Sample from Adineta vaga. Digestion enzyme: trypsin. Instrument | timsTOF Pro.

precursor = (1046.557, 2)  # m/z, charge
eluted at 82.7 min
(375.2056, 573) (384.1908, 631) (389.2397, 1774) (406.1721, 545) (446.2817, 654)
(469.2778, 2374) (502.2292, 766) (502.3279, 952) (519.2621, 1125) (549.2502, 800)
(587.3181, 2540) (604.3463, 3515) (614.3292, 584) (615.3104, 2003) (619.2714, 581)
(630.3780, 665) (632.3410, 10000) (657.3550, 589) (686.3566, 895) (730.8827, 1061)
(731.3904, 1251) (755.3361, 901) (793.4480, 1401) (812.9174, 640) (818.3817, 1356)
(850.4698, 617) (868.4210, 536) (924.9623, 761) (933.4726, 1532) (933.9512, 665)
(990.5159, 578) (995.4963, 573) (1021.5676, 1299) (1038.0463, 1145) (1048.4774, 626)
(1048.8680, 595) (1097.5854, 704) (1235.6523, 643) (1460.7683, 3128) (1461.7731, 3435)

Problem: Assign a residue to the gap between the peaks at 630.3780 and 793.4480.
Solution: Subtraction gives 163.0700, which matches the residue mass of tyrosine (Y) (163.0633).

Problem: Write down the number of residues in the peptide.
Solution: Number of residues: 17.

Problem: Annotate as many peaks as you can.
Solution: y3 (389.24), int QNY (406.17), b4 (469.28), y4 (502.33), a5 (604.35), b5-H2O (614.33), b5-NH3 (615.31), y5 (630.38), b5 (632.34), y12++ (730.88), y12++ isotope (731.39), y6 (793.45), y15-NH3++ (924.96), y15++ (933.47), y8-NH3 (990.52), p-NH3++ (1038.05), y10 (1235.65), y12 (1460.77), y12 isotope (1461.77)

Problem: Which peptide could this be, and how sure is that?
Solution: LLQNYPQDIDVYQILEK
Estimated confidence: 0.99
Close rivals: none in contention